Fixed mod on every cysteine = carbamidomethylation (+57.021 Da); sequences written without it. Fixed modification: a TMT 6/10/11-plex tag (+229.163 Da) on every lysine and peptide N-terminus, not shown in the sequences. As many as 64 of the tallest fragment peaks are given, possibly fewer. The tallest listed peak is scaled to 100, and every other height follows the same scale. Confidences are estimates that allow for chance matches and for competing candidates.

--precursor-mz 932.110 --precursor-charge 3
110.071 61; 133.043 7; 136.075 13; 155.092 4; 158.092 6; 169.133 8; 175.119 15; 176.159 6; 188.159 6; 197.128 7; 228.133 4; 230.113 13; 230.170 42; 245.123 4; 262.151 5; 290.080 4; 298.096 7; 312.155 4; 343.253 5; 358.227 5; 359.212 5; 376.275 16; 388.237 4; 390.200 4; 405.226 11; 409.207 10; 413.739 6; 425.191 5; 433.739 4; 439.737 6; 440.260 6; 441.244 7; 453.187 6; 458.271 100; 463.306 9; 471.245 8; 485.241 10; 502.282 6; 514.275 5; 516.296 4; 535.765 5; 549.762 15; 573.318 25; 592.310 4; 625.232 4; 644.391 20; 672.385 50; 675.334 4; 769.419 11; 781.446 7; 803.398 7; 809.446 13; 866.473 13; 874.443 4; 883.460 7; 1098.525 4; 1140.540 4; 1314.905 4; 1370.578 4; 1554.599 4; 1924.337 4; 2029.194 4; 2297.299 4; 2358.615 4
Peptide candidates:
1. GTQGVHCEINVDDCNPPVDPVSR (0.99)
Mods: only the fixed ones; Chemical formula: C112[13C]4H185N34[15N]O41S2; Monoisotopic mass: 2793.3013 Da; Bonds covered: 13 of 22; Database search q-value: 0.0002; Source protein: Neurogenic locus notch homolog protein 1 (NOTCH1, P46531); Stretches of unproven order: G1-T2, I9-D13, C14-N15, P17-D19, P20-V21
Annotation: Imm-H = 110.07 | Imm-C(cam) = 133.04 | y1-17 = 158.09 | int. PV-28 = 169.13 | y1 = 175.12 | int. PV = 197.13 | int. IN = 228.13 | int. TQ = 230.11 | whole tag = 230.17 | y2-17 = 245.12 | y2 = 262.15 | int. CE = 290.08 | int. HC = 298.10 | int. PVD = 312.16 | b2 = 388.24 | b6^2+ = 405.23 | int. PPVD = 409.21 | y8^2+ = 433.74 | y4-18 = 440.26 | y4-17 = 441.24 | y4 = 458.27 | b7^2+ = 485.24 | b3 = 516.30 | b8^2+ = 549.76 | b4 = 573.32 | a5 = 644.39 | b5 = 672.39 | y7 = 769.42 | a6 = 781.45 | b6 = 809.45 | y8 = 866.47 | b8 = 1098.53 | y10 = 1140.54

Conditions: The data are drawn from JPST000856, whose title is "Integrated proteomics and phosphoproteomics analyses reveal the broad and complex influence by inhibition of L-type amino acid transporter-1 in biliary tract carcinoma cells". organism=Homo sapiens. Experimental condition: strain: KKU-213; material: biliary tract cancer cells; extract: whole proteome. Digestion was done with trypsin. MS used: Q Exactive.